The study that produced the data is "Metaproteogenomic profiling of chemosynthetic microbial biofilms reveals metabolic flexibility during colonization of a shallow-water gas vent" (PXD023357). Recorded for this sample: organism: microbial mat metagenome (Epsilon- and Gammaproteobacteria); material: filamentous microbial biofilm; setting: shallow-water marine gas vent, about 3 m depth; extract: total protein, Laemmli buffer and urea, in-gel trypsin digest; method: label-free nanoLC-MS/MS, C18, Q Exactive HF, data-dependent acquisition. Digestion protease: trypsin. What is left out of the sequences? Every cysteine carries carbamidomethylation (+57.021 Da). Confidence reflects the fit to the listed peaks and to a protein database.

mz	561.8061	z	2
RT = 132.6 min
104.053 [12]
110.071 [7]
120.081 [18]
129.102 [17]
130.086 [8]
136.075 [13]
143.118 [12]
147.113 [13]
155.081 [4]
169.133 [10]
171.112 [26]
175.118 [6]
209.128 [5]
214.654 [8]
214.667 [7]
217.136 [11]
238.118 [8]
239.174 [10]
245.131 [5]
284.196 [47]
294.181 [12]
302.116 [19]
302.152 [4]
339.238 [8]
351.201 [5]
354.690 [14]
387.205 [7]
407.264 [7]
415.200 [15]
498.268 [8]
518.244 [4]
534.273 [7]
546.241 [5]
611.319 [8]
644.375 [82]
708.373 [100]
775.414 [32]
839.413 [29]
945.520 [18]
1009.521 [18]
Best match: IGIMPGM[+15.9949]IFK
P(correct): 0.99
PTMs: oxidation on M7
Formula: C52H87N11O12S2
Cleavages seen: 8 of 9
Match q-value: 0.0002
Assigned peaks: 147.113 y1, 294.181 y2, 407.264 y3, 611.319 y5, 708.373 y6, 354.690 y6++, 839.413 y7, 1009.521 y9, 171.112 b2, 284.196 b3, 129.102 y1-H2O, 130.086 y1-NH3, 644.375 y6-CH4SO, 775.414 y7-CH4SO, 945.520 y9-CH4SO, 143.118 a2, 155.081 int PG, 217.136 int IM-CO, 245.131 int IM, 302.116 int PGM[+15.9949], 302.152 int GIM, 415.200 int PGM[+15.9949]I, 104.053 M immonium, 120.081 F immonium